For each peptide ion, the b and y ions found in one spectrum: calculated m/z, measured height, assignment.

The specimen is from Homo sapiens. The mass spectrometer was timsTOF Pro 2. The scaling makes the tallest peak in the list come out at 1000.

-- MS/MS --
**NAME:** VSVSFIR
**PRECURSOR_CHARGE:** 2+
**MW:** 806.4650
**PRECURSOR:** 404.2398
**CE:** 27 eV
288.2030 , 279 (y2)
435.2714 , 258 (y3)
522.3035 , 1000 (y4)
621.3719 , 393 (y5)
708.4039 , 695 (y6)

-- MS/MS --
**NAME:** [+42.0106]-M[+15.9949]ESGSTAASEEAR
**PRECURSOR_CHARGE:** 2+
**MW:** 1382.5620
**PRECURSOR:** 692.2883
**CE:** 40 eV
375.1987 , 719 (y3)
406.1279 , 698 (b3)
591.2733 , 969 (y5)
662.3104 , 708 (y6)
733.3475 , 656 (y7)
793.3033 , 344 (b8)
834.3952 , 698 (y8)
921.4272 , 1000 (y9)
978.4487 , 604 (y10)
1065.4807 , 979 (y11)
1194.5233 , 604 (y12)

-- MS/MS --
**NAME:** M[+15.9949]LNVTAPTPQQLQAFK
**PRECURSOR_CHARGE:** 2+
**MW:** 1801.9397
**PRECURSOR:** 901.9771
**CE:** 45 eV
261.1267 , 642 (b2)
294.1812 , 688 (y2)
365.2183 , 679 (y3)
375.1697 , 661 (b3)
474.2381 , 312 (b4)
493.2769 , 670 (y4)
575.2858 , 83 (b5)
646.3229 , 550 (b6)
844.4233 , 293 (b8)
862.4781 , 92 (y7)
959.5309 , 110 (y8)
1060.5786 , 560 (y9)
1157.6313 , 1000 (y10)
1228.6685 , 605 (y11)
1329.7162 , 743 (y12)
1428.7845 , 440 (y13)
1542.8275 , 596 (y14)

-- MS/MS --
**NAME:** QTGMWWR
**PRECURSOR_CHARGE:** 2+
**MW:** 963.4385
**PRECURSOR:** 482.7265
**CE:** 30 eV
361.1983 , 579 (y2)
418.1755 , 284 (b4)
547.2776 , 273 (y3)
678.3181 , 372 (y4)
735.3395 , 1000 (y5)
790.3341 , 235 (b6)
836.3872 , 197 (y6)